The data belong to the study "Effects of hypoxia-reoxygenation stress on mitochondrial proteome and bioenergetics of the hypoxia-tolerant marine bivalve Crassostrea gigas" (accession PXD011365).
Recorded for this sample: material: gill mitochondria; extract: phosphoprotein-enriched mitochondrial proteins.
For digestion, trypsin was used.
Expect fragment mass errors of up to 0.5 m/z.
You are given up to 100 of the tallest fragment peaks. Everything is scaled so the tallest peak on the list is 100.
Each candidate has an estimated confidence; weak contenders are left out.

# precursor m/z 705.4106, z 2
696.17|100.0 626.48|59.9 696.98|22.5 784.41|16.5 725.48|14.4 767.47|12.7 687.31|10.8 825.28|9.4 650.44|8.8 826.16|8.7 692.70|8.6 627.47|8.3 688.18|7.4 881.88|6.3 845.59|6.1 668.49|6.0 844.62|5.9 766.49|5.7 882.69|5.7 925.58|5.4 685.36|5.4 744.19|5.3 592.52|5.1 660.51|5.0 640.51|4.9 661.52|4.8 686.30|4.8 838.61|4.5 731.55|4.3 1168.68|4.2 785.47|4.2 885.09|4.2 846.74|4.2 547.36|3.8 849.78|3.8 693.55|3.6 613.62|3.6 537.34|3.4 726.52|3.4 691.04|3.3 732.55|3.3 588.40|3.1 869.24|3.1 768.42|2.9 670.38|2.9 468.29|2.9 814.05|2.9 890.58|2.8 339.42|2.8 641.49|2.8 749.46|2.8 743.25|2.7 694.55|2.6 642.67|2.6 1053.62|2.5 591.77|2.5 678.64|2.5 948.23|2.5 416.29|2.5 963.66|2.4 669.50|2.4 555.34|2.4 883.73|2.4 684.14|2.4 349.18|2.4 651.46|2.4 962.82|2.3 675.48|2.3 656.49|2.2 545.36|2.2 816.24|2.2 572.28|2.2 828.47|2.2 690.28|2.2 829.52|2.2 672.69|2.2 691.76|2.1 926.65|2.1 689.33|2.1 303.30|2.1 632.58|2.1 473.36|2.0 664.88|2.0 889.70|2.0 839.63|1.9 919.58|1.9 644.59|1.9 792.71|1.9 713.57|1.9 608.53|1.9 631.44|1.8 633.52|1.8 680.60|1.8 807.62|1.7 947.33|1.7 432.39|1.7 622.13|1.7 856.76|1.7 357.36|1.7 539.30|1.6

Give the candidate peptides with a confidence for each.
* QLDQSLVPLLQR | almost certain

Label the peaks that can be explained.
y2 (303.30), y3 (416.29), y5 (626.48), y6 (725.48), y7 (838.61), y8 (925.58), y9 (1053.62), y10 (1168.68), b5 (572.28), b6 (685.36), b7 (784.41), b4-17 (468.29), b5-17 (555.34), b7-18 (766.49), b7-17 (767.47), p-18^2 (696.17), y5 13C (627.47), y6 13C (726.52), b7-17 13C (768.42), b7 13C (785.47), y7 13C (839.63), y8 13C (926.65)

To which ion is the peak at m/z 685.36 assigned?
m/z 685.36 is identified as b6, representing the first 6 residues (QLDQSL), charge 1+.